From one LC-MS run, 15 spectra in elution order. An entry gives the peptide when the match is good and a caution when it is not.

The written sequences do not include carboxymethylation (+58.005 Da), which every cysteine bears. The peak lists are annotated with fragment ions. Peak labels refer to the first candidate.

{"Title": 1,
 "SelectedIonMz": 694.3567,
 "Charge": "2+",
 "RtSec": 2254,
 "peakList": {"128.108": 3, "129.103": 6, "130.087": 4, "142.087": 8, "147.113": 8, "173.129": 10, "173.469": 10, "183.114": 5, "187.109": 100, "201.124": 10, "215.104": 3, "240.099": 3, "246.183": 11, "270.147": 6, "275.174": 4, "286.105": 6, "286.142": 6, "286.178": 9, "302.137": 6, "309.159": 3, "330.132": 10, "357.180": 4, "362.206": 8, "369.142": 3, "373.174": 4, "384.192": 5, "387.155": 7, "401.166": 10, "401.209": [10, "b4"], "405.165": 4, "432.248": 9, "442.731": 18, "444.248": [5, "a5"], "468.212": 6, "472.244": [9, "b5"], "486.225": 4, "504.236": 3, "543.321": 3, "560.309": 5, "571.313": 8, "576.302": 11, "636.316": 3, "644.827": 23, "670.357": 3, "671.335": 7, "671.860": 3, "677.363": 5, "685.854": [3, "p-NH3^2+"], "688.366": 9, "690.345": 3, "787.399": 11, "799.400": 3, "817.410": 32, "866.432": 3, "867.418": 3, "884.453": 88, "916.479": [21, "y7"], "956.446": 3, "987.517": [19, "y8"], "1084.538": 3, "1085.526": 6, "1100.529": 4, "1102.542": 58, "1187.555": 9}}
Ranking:
#1 SELAAEEEIQLR, speculative
Probably mixed in: VTSSEPPNPASSSK (2+), giving 147.113 = y1, 201.124 = b2, 504.236 = b5, 576.302 = y6, 690.345 = y7, 787.399 = y8, 884.453 = y9, 1100.529 = y11, 1187.555 = y12

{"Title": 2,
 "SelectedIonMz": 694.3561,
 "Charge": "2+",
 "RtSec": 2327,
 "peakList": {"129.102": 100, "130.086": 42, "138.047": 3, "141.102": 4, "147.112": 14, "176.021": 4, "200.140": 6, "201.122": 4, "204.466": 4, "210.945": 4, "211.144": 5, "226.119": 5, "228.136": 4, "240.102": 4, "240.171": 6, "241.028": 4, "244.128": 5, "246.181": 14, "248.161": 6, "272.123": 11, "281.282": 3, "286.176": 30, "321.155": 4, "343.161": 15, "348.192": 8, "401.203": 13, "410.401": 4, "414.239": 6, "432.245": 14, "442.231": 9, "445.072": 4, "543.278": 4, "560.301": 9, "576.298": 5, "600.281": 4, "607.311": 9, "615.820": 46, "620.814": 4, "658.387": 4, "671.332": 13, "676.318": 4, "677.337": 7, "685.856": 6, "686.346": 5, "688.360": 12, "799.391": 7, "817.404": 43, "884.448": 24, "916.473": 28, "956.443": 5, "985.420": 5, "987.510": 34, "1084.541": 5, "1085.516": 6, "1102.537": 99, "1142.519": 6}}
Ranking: unknown

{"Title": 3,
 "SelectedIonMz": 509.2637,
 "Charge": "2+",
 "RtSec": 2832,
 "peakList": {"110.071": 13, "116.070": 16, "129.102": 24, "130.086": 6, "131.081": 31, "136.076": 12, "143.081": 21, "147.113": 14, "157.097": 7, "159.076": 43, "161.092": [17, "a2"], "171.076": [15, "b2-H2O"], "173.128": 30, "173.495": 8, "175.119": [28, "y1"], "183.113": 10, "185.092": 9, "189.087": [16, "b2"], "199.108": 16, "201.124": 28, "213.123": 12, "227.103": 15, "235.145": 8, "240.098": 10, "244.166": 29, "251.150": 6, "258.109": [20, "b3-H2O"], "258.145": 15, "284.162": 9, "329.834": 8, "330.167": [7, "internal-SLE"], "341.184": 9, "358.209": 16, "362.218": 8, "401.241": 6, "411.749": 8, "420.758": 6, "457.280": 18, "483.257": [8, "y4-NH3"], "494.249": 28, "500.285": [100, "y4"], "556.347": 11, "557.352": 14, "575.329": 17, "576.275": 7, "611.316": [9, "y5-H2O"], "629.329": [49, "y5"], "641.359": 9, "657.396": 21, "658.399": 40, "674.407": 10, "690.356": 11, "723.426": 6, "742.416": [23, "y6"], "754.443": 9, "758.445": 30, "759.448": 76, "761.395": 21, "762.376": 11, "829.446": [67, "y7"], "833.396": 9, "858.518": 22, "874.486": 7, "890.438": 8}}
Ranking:
#1 STSLEPVER, firm
Elemental formula: C42H72N12O17
Precursor mass error: -1.0 ppm
Cleavages seen: 5 of 8
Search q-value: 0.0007
Order taken from the database: S1-T2, P6-E8
Probably mixed in: SAVTTVVNPK (2+), giving 147.113 = y1, 159.076 = b2, 244.166 = y2, 258.145 = b3, 358.209 = y3, 457.280 = y4, 556.347 = y5, 657.396 = y6, 758.445 = y7

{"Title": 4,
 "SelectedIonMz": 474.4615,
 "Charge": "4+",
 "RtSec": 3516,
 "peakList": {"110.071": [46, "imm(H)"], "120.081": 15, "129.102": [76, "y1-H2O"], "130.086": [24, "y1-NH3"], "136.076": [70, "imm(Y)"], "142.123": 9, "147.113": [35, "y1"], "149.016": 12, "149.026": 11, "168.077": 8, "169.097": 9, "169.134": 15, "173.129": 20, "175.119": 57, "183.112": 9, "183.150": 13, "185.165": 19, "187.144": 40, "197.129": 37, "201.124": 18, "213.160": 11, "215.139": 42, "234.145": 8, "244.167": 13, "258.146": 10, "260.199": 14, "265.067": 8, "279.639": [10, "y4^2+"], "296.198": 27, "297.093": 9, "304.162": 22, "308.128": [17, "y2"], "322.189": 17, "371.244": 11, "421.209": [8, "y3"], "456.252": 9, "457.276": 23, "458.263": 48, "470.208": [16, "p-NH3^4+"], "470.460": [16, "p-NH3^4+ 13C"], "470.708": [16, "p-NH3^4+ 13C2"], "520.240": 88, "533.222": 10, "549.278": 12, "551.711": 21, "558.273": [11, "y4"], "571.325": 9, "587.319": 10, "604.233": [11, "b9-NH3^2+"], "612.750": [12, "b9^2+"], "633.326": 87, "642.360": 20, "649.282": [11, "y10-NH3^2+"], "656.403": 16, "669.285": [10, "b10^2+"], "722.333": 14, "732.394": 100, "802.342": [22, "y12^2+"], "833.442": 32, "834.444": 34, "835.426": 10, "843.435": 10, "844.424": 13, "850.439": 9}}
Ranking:
#1 KYCQRPCDNLHLCK, good
Elemental formula: C78H123N23O26S3
Precursor mass error: -0.1 ppm
Cleavages seen: 6 of 13
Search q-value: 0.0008
Order taken from the database: K1-Y2, C3-N9

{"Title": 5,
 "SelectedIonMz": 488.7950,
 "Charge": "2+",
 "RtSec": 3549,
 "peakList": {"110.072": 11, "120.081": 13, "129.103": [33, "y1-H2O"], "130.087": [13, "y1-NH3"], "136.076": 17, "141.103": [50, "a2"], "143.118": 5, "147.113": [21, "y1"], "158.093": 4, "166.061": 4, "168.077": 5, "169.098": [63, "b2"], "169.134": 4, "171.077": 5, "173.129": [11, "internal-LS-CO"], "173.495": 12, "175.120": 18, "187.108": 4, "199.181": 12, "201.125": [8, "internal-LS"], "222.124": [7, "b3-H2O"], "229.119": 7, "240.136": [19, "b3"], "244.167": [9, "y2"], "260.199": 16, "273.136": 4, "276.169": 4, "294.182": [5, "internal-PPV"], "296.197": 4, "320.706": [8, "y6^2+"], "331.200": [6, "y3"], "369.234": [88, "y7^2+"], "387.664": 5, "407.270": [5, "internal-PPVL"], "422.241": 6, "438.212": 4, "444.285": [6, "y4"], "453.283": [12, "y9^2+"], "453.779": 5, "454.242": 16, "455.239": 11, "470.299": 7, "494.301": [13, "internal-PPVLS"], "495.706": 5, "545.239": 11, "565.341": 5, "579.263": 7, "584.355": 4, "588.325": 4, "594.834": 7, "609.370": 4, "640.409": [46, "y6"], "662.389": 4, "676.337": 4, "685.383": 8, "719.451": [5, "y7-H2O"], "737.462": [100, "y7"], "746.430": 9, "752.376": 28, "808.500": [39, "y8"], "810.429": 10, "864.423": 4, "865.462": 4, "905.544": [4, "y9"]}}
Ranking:
#1 APAPPVLSPK, firm
Elemental formula: C46H77N11O12
Precursor mass error: +0.1 ppm
Cleavages seen: 8 of 9
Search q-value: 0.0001
Order taken from the database: P5-V6

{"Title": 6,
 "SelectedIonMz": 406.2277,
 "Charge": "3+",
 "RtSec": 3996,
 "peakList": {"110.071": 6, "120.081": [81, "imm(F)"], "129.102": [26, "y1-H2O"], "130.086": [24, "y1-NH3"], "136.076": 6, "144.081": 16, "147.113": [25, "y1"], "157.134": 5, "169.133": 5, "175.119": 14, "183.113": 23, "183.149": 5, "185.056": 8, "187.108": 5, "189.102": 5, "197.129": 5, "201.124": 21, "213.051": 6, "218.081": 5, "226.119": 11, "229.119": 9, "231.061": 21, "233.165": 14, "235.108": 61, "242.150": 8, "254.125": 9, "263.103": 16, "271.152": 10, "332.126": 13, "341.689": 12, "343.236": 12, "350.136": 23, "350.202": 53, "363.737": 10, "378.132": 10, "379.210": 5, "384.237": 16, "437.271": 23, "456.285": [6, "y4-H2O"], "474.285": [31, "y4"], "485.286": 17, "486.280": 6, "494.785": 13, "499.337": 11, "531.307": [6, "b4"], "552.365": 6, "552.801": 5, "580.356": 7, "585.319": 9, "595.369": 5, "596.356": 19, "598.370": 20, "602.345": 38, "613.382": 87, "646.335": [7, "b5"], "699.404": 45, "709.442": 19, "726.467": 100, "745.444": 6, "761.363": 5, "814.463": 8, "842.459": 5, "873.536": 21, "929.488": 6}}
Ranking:
#1 FQRVDPDVLK, tentative

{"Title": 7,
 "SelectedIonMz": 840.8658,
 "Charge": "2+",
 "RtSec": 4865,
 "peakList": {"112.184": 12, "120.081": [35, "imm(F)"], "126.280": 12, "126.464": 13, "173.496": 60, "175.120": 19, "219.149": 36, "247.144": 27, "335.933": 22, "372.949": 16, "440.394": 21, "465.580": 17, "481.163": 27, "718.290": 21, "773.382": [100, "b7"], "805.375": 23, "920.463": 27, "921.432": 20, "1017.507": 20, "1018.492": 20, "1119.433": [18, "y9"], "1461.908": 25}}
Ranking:
#1 SVDFIPNEEPNMCK, speculative

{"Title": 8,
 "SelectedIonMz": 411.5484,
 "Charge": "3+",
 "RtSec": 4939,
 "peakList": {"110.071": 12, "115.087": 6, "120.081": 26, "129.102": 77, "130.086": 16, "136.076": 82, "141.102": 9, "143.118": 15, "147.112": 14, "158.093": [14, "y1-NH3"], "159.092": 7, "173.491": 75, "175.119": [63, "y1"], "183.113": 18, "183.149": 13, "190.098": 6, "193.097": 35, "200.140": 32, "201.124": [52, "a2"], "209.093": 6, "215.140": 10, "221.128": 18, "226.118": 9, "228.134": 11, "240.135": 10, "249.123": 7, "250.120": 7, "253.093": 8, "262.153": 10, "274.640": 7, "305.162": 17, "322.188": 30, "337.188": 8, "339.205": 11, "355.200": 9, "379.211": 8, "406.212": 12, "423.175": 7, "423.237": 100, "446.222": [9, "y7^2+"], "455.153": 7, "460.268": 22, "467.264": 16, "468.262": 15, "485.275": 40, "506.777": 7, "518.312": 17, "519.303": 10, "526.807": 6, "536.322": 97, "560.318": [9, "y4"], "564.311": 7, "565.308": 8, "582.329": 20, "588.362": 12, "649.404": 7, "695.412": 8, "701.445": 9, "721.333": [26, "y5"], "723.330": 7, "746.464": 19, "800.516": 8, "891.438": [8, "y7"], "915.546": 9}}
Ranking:
#1 DLLGLCEQKR, good
Elemental formula: C51H89N15O18S
Precursor mass error: +0.2 ppm
Cleavages seen: 4 of 9
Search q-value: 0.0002
Order taken from the database: D1-L3, G4-L5, E7-K9
Probably mixed in: NLKEPLLTFR (3+), giving 228.134 = b2, 322.188 = y2, 423.237 = y3, 485.275 = b4, 536.322 = y4, 582.329 = b5, 649.404 = y5, 695.412 = b6, 746.464 = y6

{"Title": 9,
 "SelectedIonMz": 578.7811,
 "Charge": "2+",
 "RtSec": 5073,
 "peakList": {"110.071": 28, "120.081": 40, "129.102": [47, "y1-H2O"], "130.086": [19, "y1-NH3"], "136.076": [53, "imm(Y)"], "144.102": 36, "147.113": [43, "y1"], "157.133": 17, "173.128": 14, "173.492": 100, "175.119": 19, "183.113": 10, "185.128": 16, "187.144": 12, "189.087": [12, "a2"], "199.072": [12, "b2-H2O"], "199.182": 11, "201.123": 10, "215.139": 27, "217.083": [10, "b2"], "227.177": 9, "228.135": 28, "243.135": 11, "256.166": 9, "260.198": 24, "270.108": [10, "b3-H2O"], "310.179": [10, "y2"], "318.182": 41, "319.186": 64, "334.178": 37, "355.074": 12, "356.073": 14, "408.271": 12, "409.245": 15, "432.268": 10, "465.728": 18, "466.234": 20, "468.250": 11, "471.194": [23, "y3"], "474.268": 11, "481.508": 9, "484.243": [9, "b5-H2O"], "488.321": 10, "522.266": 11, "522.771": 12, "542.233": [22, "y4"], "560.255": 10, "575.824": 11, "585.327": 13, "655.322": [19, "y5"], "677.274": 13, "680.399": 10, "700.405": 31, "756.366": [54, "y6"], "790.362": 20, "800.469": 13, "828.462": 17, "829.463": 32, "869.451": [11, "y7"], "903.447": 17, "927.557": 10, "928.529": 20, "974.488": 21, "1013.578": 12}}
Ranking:
#1 ESALTLACYK, firm
Elemental formula: C50H81N11O18S
Precursor mass error: -0.5 ppm
Cleavages seen: 8 of 9
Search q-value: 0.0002
Order taken from the database: E1-S2

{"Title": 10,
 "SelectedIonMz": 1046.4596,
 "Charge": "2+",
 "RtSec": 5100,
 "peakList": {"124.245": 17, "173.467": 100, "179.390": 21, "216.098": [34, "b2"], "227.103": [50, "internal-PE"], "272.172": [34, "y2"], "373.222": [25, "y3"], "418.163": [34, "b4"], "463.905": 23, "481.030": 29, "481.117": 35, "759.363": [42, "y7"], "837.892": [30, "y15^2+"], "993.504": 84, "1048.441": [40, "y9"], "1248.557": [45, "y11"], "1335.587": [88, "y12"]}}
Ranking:
#1 SQDSPEISSLCQGEEATPR, good
Elemental formula: C83H134N24O37S
Precursor mass error: -0.8 ppm
Cleavages seen: 8 of 18
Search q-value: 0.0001
Order taken from the database: S1-Q2, D3-S4, P5-I7, S9-L10, C11-Q12, G13-A16, P18-R19

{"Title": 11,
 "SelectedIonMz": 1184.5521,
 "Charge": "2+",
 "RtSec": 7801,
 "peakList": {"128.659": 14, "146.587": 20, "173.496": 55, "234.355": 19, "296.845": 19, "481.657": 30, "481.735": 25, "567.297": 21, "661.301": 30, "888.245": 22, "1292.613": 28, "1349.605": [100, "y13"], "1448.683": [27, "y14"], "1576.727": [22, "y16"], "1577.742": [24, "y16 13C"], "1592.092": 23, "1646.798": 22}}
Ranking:
#1 LAYTDDLGAVGGACLEDEASALR, tentative

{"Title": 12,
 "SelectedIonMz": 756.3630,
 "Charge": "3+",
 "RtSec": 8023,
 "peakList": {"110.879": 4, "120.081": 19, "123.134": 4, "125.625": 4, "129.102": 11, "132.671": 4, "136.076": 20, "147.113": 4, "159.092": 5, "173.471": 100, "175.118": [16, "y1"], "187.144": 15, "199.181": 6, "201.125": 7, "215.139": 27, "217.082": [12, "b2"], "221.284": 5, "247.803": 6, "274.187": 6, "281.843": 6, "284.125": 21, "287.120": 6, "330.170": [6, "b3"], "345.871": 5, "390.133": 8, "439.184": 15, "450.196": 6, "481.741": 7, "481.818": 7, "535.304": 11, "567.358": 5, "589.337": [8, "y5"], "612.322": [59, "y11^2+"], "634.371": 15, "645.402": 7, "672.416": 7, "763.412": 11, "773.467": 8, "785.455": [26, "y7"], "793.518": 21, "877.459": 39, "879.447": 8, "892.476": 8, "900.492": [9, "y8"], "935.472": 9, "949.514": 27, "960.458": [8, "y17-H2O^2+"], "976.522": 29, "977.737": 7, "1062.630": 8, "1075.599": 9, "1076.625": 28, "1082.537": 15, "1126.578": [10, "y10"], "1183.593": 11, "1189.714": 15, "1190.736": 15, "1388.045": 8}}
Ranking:
#1 SELCLDLPDPPEDPVALETR, good
Elemental formula: C97H155N23O37S
Precursor mass error: -0.1 ppm
Cleavages seen: 8 of 19
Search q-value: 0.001
Order taken from the database: S1-E2, C4-D9, P11-E12, P14-V15, A16-T19

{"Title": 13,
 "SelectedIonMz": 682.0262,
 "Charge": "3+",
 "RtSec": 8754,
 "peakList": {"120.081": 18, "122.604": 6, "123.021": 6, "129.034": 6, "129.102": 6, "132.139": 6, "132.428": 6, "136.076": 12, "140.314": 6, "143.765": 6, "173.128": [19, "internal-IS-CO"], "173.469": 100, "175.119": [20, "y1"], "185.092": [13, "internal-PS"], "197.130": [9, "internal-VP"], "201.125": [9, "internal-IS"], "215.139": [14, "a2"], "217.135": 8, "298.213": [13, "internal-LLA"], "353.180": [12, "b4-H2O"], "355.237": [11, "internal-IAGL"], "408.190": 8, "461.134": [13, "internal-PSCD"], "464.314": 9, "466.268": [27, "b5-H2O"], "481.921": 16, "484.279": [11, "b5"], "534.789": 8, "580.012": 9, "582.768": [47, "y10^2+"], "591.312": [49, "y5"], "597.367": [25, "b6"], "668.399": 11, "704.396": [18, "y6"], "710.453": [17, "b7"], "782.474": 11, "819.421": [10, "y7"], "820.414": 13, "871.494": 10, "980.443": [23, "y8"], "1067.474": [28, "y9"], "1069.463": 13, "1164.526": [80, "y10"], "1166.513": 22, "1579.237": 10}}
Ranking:
#1 EIAGLLLAVPSCDISLTDR, firm
Elemental formula: C88H150N22O31S
Precursor mass error: +0.5 ppm
Cleavages seen: 10 of 18
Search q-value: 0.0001
Order taken from the database: E1-L5, A8-V9, S15-D18

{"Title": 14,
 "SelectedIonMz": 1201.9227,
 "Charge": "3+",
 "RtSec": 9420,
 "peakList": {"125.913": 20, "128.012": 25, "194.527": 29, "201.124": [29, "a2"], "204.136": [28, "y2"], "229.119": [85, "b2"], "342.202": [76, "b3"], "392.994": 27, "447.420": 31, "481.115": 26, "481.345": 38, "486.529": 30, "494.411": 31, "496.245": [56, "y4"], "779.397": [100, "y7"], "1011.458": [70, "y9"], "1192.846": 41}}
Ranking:
#1 DLLVAAEAFSELNHLSPVQGTEASLCAPSVYEGK, tentative

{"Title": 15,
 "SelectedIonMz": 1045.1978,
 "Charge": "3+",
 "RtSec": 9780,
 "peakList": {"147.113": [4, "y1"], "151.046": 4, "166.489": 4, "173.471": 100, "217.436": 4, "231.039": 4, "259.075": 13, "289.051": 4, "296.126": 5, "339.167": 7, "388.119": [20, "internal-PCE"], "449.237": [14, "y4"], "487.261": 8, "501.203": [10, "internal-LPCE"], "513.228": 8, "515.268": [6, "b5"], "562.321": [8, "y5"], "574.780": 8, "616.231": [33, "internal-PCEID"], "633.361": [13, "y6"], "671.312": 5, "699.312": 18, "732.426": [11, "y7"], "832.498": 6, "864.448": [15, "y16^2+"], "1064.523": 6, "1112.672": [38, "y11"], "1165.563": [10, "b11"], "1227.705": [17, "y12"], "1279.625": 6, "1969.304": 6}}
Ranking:
#1 VAMNVYELSSAAGLPCEIDPALVVALSSQK, good
Elemental formula: C137H225N33O46S2
Precursor mass error: -0.2 ppm
Cleavages seen: 10 of 29
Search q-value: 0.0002
Order taken from the database: V1-V5, Y6-A11, A12-L14, P15-I18, P20-V23, S27-Q29

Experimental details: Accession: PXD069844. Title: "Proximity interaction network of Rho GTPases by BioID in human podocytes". Organism: Homo sapiens. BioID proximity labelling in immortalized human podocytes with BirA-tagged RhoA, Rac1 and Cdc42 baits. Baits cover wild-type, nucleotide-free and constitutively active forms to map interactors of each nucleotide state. Doxycycline-induced BirA-Rho GTPase, 50 uM biotin 16 h, RIPA lysis, streptavidin pulldown, gel stacking band, trypsin digestion, nanoLC 3 h gradient, Orbitrap Fusion HCD, Mascot search. Recorded for this sample: material: immortalized podocytes, streptavidin pulldown; treatment: BioID bait Rac1; genotype: nucleotide-free mutant. The digestion used trypsin. Spectra from Orbitrap Fusion.